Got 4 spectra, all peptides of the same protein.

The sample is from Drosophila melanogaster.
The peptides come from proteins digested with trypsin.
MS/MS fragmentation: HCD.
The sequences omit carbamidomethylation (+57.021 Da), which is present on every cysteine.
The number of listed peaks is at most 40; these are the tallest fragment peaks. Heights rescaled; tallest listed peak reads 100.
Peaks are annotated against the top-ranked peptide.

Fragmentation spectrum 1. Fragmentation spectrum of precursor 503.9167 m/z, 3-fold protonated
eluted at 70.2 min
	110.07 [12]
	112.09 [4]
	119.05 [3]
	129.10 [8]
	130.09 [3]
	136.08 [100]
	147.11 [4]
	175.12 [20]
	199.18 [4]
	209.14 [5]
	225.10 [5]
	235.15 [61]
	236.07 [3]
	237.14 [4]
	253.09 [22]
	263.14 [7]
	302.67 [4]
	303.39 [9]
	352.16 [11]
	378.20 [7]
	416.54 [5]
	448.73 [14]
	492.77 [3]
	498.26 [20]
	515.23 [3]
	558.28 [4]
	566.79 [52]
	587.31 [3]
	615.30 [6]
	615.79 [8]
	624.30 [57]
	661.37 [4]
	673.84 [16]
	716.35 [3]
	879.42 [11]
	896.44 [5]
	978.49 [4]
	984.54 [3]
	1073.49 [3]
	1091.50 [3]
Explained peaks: 136.08 = imm. Y; 235.15 = a2; 624.30 = y9(2+); 566.79 = y8(2+); 253.09 = internal-DH; 498.26 = y7(2+); 175.12 = y1; 673.84 = y10(2+); 448.73 = y6(2+); 110.07 = imm. H; 879.42 = y6-NH3; 352.16 = internal-VDH; 615.79 = y9-NH3(2+); 263.14 = b2; 378.20 = y8(3+); 615.30 = y9-H2O(2+); 416.54 = y9(3+); 209.14 = internal-HV-CO; 225.10 = internal-DH-CO; 896.44 = y6; 237.14 = internal-HV; 302.67 = y4(2+); 558.28 = y8-NH3(2+); 112.09 = imm. R-NH3; 978.49 = y7-NH3; 587.31 = y4-NH3; 515.23 = b4; 716.35 = y5-NH3
Possible sequences: {"YVDHVYECLRR": "99%"}

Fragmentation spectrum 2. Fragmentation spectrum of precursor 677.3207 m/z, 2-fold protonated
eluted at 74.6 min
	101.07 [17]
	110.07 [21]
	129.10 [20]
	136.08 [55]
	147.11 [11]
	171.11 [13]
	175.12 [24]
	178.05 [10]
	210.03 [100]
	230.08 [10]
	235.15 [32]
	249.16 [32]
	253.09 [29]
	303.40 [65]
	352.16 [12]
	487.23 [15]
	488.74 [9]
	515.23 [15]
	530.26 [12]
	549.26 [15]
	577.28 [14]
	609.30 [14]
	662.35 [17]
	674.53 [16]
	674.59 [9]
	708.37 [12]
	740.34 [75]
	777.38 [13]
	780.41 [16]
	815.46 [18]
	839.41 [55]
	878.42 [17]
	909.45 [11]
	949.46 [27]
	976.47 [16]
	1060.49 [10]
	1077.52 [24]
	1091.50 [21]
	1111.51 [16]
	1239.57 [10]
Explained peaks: 740.34 = y5; 839.41 = y6; 136.08 = imm. Y; 235.15 = a2; 175.12 = y1; 110.07 = imm. H; 1091.50 = y8; 976.47 = y7; 515.23 = b4; 487.23 = a4; 577.28 = y4; 352.16 = internal-VDH; 488.74 = y7(2+)
Possible sequences: {"YVDHVYECLR": "99%"}

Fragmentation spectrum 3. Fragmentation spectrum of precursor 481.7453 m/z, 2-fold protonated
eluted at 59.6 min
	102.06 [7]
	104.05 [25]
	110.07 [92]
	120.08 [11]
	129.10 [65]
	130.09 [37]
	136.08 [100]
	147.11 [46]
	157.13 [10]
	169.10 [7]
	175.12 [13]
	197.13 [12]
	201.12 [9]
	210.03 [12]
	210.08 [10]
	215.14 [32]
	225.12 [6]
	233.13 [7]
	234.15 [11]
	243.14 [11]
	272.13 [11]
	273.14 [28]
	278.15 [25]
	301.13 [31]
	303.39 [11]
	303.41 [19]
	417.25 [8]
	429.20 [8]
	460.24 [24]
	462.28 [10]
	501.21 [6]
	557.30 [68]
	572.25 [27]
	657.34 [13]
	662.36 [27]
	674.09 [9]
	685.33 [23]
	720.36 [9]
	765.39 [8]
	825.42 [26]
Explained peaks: 136.08 = imm. Y; 110.07 = imm. H; 129.10 = y1-H2O; 147.11 = y1; 130.09 = y1-NH3; 301.13 = b2; 273.14 = a2; 662.36 = y6; 572.25 = b5; 825.42 = y7; 104.05 = imm. M; 278.15 = y2; 685.33 = b6; 657.34 = a6; 272.13 = internal-AEA; 462.28 = y4; 102.06 = imm. E; 501.21 = b4
Possible sequences: {"HYAEALMK": "99%"}

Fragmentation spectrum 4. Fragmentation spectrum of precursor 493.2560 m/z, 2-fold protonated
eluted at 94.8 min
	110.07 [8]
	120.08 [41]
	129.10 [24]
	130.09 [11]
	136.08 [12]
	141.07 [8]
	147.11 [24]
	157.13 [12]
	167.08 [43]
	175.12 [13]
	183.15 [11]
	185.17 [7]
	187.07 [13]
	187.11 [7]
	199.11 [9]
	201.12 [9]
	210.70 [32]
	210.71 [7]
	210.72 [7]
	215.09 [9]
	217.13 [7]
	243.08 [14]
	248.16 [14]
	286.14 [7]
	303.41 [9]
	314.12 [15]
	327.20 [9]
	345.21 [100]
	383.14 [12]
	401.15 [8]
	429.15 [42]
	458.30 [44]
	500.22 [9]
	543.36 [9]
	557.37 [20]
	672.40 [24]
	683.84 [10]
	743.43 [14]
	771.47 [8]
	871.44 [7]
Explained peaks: 345.21 = y3; 458.30 = y4; 429.15 = b4; 672.40 = y6; 147.11 = y1; 129.10 = y1-H2O; 557.37 = y5; 314.12 = b3; 248.16 = y2; 243.08 = b2; 743.43 = y7; 187.07 = internal-AD; 130.09 = y1-NH3; 199.11 = internal-PT; 327.20 = y3-H2O; 215.09 = a2; 401.15 = a4; 286.14 = internal-ADV
Possible sequences: {"[Gln->pyro-Glu]-QMADVLPTK": "99%"}

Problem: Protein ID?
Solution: Sulfide:quinone oxidoreductase, mitochondrial (Sqor, Q9VZF6).

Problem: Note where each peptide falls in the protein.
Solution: QMADVLPTK (102-110), YVDHVYECLR (176-185), YVDHVYECLRR (176-186), HYAEALMK (243-250).

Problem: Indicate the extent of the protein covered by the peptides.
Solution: 28 of 457 residues, which is 6%.